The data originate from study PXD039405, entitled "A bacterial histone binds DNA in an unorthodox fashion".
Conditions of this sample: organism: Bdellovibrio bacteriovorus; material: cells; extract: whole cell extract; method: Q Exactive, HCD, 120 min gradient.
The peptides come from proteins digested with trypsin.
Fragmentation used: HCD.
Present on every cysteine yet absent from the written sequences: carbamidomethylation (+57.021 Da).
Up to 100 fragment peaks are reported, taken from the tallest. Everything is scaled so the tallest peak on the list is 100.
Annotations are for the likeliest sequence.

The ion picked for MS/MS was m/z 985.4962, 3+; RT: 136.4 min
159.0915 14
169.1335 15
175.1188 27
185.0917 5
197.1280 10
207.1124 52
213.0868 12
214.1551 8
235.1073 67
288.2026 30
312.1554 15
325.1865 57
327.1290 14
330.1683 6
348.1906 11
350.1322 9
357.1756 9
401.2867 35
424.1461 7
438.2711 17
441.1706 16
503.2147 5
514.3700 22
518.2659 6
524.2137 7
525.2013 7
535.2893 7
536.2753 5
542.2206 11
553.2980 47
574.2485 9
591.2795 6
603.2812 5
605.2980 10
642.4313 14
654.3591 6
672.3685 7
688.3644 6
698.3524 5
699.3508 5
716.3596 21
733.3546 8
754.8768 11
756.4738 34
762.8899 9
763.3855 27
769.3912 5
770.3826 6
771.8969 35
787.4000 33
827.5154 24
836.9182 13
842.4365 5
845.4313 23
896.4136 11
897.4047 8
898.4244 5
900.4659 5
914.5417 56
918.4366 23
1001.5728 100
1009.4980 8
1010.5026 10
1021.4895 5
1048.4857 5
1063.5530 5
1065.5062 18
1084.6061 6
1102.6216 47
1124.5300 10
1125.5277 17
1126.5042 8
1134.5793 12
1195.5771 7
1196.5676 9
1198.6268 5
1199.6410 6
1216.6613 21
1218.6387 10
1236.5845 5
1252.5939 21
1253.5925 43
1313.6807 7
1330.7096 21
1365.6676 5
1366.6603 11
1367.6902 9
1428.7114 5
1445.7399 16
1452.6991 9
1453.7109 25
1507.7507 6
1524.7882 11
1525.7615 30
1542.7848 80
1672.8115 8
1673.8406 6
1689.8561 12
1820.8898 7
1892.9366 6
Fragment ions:
175.1188  y1
288.2026  y2
401.2867  y3
514.3700  y4
642.4313  y5
756.4738  y6
827.5154  y7
914.5417  y8
1001.5728  y9
1102.6216  y10
1216.6613  y11
1330.7096  y12
1445.7399  y13
1542.7848  y14
771.8969  y14^2
1689.8561  y15
845.4313  y15^2
1820.8898  y16
235.1073  b2
348.1906  b3
672.3685  b6
1063.5530  b9
1134.5793  b10
1084.6061  y10-H2O
1199.6410  y11-NH3
1313.6807  y12-NH3
1428.7114  y13-NH3
1524.7882  y14-H2O
1525.7615  y14-NH3
762.8899  y14-H2O^2
763.3855  y14-NH3^2
1672.8115  y15-NH3
836.9182  y15-NH3^2
654.3591  b6-H2O
207.1124  a2
169.1335  PV-CO internal
185.0917  PD-CO internal
197.1280  PV internal
213.0868  PD internal
325.1865  PVQ internal
327.1290  PDN internal
350.1322  DYA internal
357.1756  QLD internal
438.2711  IPVQ internal
441.1706  PDNN internal
542.2206  PDNNT internal
553.2980  PVQLD internal
716.3596  PVQLDY internal
Possible sequences:
1) SFIPVQLDYAMFPDNNTSSANQIILR (70%)
2) SFIPVQLDYAMFPDNNTSSANQIIIR (25%)
I/L variants: identical fragment masses.